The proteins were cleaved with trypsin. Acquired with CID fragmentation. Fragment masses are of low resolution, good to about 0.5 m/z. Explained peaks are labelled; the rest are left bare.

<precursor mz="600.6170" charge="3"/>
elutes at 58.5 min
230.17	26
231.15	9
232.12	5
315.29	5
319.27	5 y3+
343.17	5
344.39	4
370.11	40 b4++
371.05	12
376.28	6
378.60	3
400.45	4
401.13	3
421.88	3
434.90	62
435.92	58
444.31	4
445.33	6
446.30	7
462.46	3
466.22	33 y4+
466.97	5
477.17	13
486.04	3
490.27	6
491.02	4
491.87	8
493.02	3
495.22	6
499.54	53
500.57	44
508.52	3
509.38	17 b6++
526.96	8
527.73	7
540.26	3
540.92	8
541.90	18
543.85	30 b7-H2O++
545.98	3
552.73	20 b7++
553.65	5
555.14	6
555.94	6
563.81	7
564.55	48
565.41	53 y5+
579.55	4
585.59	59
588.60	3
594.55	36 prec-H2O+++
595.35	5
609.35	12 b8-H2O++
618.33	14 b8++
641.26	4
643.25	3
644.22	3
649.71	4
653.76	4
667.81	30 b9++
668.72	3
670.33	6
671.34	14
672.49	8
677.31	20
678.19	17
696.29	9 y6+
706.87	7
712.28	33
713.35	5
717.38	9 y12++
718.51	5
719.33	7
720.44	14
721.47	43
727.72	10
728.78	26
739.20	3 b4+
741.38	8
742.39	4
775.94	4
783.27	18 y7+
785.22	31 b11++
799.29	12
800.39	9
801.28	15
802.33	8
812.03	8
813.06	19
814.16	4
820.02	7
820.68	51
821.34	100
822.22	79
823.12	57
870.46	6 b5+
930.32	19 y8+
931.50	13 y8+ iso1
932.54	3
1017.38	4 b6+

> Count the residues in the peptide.
Length: 13 residues.

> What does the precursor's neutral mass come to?
(m/z − 1.00728) × 3 = 1798.829 Da.

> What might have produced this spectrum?
[TMT6plex]-HENEMFSMVFSGR
Assignment confidence: secure

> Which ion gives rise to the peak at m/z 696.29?
That peak, m/z 696.29, is y6+: the last 6 residues (MVFSGR), charge 1+.

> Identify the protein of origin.
V-type proton ATPase 116 kDa subunit a 1 (Atp6v0a1, Q9Z1G4, Mus musculus), residues 442 to 454.